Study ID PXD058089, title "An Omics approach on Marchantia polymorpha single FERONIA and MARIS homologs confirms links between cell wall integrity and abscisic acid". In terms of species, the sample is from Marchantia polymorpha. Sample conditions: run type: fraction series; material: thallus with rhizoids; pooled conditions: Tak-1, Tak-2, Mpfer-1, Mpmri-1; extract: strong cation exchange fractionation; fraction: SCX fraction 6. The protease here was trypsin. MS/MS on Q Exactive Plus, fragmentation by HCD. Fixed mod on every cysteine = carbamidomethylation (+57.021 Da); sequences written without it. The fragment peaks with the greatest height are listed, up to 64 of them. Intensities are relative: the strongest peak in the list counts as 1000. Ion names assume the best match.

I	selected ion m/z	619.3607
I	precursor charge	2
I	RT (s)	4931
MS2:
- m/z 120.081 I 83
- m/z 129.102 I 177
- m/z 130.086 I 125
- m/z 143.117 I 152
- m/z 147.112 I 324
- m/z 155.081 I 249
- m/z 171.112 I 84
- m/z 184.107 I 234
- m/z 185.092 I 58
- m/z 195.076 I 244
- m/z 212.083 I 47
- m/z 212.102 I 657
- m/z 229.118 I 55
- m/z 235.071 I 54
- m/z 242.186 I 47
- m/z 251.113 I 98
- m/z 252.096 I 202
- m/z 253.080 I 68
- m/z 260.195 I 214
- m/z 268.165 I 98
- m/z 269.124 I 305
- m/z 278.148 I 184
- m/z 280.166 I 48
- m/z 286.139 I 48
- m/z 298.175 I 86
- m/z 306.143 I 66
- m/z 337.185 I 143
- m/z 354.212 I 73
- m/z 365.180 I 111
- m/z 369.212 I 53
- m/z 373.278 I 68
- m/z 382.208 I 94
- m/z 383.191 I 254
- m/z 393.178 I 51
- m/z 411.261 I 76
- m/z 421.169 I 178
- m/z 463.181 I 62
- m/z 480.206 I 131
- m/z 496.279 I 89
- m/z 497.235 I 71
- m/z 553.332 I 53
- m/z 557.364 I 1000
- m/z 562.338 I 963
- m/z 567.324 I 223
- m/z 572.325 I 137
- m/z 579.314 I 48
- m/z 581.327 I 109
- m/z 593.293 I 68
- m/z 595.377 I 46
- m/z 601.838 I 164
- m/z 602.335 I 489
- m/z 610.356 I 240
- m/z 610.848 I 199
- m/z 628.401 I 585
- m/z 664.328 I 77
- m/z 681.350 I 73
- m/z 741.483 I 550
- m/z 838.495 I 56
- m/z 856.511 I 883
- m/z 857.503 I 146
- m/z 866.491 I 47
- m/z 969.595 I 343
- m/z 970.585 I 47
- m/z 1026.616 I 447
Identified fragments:
mz,ion
147.112,y1
260.195,y2
373.278,y3
557.364,y5
628.401,y6
741.483,y7
856.511,y8
969.595,y9
1026.616,y10
562.338,y11^2
212.102,b2
269.124,b3
382.208,b4
497.235,b5
681.350,b7
129.102,y1-H2O
130.086,y1-NH3
242.186,y2-H2O
838.495,y8-H2O
553.332,y11-H2O^2
195.076,b2-NH3
251.113,b3-H2O
252.096,b3-NH3
365.180,b4-NH3
480.206,b5-NH3
593.293,b6-NH3
664.328,b7-NH3
184.107,a2
354.212,a4
610.356,p-H2O^2
610.848,p-NH3^2
143.117,int(GL-CO)
155.081,int(PG)
171.112,int(GL)
185.092,int(PS)
229.118,int(LD)
268.165,int(PGL)
280.166,int(PSL-H2O)
286.139,int(GLD)
298.175,int(PSL)
369.212,int(LAPS)
383.191,int(PGLD)
411.261,int(PSLL)
496.279,int(PGLDL)
Peptide candidates:
#1 NPGLDLAPSLLK [high, 99%]
Modified residues: none | Formula: C56H96N14O17 | Calculated monoisotopic mass: 1236.7078 Da | Mass error: -0.8 ppm | Bonds covered: 10 of 11 | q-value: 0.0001 | Protein match: GST C-terminal domain-containing protein (AXG93_1748s1060, A0A176VKD6) | Protein positions: 248-259 | Measured neutral mass: 1236.707 Da | Residues the ladder does not order: P8-S9